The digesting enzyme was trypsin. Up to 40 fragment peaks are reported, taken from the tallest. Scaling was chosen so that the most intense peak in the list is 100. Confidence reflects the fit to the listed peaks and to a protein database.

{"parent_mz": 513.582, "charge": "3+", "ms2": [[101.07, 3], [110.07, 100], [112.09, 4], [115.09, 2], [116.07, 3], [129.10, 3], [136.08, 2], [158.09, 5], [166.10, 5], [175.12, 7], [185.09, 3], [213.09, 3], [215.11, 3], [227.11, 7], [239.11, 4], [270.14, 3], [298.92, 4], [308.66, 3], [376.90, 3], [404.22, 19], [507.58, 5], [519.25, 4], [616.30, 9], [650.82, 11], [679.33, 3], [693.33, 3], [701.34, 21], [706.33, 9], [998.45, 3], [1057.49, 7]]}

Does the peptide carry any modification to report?
Nope.

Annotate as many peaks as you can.
175.12 y_1 +R; 404.22 y_4 +TAG; 519.25 y_5 +D; 616.30 y_6 +P; 308.66 y_6²⁺; 1057.49 y_10; 650.82 y_12²⁺ +SR; 701.34 y_13²⁺ +T; 239.11 b_2 +HT; 158.09 y_1-NH3; 215.11 y_2-NH3; 507.58 precursor-H2O³⁺; 185.09 int(SP); 213.09 int(PD); 101.07 immonium Q; 110.07 immonium H; 112.09 immonium R-NH3

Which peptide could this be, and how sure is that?
1) HTSRPEQSPDTAGR (99%)

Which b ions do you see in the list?
b2.

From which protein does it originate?
Profilaggrin (Q99053), residues 86 to 99 (other genes whose proteins hold it: 2).

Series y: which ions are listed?
y1, y4, y5, y6, y10, y12 and y13.